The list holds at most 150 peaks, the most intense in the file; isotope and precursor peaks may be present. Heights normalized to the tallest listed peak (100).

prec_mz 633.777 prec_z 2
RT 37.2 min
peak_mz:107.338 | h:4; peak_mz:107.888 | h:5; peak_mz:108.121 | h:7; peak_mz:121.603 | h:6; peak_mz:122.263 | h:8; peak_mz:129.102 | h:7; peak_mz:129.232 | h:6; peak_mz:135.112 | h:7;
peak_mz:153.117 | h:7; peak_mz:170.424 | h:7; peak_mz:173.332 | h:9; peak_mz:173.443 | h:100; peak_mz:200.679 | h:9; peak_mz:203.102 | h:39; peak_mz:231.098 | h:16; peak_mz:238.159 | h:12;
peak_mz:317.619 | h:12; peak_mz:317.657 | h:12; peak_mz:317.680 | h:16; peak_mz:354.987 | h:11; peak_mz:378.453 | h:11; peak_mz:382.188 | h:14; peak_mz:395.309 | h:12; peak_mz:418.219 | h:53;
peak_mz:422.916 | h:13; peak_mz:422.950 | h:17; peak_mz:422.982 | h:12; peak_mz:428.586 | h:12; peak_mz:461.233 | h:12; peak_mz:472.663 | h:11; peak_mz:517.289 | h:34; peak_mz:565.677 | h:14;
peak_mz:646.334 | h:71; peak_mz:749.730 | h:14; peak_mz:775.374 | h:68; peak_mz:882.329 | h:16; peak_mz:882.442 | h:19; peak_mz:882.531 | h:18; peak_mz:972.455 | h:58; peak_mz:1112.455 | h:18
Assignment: TENM(ox)EEVGRW
How sure: 99%
Chemical formula: C52H79N15O20S
Share of listed intensity explained: 43%
Bonds covered: 5 of 9
Precursor neutral mass: 1265.539 Da
Assigned peaks:
mz,ion
646.33,y5+
775.37,y6+
972.46,y8-CH4SO+
418.22,y3+
203.10,a2+
517.29,y4+
231.10,b2+

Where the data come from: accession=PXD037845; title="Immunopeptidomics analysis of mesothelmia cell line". Sample organism: Homo sapiens. Protease treatment was omitted before the peptides were measured. The instrument in this experiment was Orbitrap Fusion.